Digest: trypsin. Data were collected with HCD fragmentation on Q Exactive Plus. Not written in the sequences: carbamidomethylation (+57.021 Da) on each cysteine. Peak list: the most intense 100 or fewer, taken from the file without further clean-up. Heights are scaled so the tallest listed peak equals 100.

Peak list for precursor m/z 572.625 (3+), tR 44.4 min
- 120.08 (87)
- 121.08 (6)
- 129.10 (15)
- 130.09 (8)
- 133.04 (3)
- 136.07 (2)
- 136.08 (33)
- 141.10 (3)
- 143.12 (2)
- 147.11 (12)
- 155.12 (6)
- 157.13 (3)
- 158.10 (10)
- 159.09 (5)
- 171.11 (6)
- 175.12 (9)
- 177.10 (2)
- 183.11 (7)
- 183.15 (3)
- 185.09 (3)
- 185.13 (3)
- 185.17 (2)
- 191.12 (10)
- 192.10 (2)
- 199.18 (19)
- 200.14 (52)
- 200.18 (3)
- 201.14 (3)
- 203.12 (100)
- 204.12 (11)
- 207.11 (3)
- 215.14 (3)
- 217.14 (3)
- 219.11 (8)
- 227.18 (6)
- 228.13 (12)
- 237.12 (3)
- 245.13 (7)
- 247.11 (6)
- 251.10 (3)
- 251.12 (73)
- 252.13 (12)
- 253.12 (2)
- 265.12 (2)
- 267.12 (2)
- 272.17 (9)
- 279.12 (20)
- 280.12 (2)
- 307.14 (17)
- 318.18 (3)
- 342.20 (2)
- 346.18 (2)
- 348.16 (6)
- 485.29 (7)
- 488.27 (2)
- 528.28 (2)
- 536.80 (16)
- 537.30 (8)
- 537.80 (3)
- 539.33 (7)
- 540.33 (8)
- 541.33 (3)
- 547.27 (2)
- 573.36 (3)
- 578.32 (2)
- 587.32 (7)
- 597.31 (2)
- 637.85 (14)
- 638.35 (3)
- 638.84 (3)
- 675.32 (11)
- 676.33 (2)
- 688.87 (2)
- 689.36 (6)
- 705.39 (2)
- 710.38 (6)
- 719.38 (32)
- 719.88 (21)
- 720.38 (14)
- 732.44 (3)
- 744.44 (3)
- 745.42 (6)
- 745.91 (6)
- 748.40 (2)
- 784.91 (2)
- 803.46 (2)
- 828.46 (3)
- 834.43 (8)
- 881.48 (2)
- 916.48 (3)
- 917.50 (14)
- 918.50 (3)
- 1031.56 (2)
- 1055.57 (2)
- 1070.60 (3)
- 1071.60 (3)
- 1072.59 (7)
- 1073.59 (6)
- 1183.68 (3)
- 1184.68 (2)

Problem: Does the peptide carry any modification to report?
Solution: No, none.

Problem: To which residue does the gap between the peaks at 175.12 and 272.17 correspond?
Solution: Spacing 97.05 -> proline (P), residue mass 97.05.

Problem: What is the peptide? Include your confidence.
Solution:
#1 FMYTTPFTLEGRPR, confident, 99%

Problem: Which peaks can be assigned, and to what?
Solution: {"120.08": "F immonium", "121.08": "F immonium 13C", "136.08": "Y immonium", "175.12": "y(1)", "215.14": "internal-TL", "217.14": "internal-PF-CO", "237.12": "internal-YT-CO", "245.13": "internal-PF", "247.11": "internal-YT-H2O", "251.12": "a(2)", "252.13": "a(2) 13C", "265.12": "internal-YT", "272.17": "y(2)", "279.12": "b(2)", "280.12": "b(2) 13C", "346.18": "internal-TPF", "485.29": "y(4)", "488.27": "y(8) 2+", "528.28": "y(9)-NH3 2+", "536.80": "y(9) 2+", "537.30": "y(9) 2+ 13C", "537.80": "y(9) 2+ 13C2", "578.32": "y(10)-H2O 2+", "587.32": "y(10) 2+", "597.31": "y(5)-NH3", "637.85": "y(11) 2+", "638.35": "y(11) 2+ 13C", "710.38": "y(12)-H2O 2+", "719.38": "y(12) 2+", "719.88": "y(12) 2+ 13C", "720.38": "y(12) 2+ 13C2", "784.91": "y(13) 2+", "828.46": "y(7)", "1055.57": "y(9)-NH3", "1072.59": "y(9)", "1073.59": "y(9) 13C"}

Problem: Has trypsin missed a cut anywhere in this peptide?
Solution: None were missed.

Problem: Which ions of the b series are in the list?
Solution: b2.